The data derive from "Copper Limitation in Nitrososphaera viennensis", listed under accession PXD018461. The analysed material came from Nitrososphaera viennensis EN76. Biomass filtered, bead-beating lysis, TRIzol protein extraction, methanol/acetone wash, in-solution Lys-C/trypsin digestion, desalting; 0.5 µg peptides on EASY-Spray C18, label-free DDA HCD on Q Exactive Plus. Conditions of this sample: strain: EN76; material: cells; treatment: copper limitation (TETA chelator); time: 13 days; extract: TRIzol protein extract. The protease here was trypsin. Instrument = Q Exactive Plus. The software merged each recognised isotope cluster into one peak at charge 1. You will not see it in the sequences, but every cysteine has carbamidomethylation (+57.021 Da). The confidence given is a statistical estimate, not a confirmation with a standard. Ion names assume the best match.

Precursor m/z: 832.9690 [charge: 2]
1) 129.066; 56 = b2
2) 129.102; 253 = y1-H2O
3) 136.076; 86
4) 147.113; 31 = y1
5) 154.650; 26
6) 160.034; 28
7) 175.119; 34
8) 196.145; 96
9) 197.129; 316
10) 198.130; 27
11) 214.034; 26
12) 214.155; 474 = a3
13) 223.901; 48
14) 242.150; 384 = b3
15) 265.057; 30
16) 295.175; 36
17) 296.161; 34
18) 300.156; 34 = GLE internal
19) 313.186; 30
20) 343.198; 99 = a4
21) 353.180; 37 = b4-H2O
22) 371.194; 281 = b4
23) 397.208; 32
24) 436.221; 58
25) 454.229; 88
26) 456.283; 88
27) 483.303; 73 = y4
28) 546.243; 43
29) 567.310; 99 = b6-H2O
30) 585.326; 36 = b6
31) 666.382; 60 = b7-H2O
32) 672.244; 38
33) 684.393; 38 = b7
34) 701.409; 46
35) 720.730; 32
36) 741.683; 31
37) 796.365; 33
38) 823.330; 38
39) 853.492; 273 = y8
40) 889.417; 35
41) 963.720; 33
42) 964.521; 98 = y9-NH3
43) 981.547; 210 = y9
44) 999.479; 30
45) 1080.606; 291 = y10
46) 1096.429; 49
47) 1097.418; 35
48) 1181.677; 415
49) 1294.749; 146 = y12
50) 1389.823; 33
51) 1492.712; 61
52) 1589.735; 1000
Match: AGLELTVQGALEHAKK
ID confidence: almost certain
PTMs: none
Monoisotopic mass: 1663.9257 Da
Bonds covered: 8 of 15
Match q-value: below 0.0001
Protein's organism: Nitrososphaera viennensis
Order not fixed by the main ion series: A1-G2, L5-T6, G9-E12, H13-K15